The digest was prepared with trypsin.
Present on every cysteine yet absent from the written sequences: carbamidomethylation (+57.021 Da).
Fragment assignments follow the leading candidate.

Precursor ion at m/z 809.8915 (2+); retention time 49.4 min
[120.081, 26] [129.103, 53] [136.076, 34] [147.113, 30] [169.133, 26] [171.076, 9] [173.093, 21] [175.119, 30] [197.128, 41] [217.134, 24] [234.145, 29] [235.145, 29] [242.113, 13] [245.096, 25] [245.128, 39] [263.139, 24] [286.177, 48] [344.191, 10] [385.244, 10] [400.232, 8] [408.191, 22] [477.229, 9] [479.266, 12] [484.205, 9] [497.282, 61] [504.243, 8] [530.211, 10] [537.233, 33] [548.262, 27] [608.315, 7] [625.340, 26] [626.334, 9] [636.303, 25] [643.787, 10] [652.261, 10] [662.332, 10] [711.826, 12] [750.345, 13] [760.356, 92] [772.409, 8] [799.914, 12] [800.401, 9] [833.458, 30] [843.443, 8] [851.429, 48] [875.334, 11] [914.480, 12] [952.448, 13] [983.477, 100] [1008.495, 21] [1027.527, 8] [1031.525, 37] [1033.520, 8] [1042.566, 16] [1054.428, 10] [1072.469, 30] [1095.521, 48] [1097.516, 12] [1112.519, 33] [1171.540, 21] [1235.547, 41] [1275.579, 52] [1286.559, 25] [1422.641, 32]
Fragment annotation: y1 +K at 147.113, y2 +S at 234.145, y6 at 662.332, y9 +PSH at 983.477, y10 +E at 1112.519, y11 +Y at 1275.579, y12 +F at 1422.641, y12(2+) at 711.826, y13(2+) +P at 760.356, b2 +VP at 197.128, b3 +F at 344.191, b5 +YE at 636.303, b11 at 1286.559, b11(2+) at 643.787, y1-H2O at 129.103, a2 at 169.133, int. PFY at 408.191, int. PFYE at 537.233, imm(F) at 120.081, imm(Y) at 136.076
Proposed peptide: VPFYEPSHAEEVSK, 99%
Mods: none; Chemical formula: C74H107N17O24; Calculated monoisotopic mass: 1617.7675 Da; Error: +0.6 ppm; Bond coverage: 9 of 13; Measured neutral mass: 1617.768 Da; Order not shown by the fragments: P6-H8, A9-E11
Another precursor seems to contribute: TALVYGQM(ox)NEPPGAR (2+), giving b2 at 173.093, y1 at 175.119, b3 at 286.177, b4 at 385.244, y4 at 400.232, y5 at 497.282, y11 at 1235.547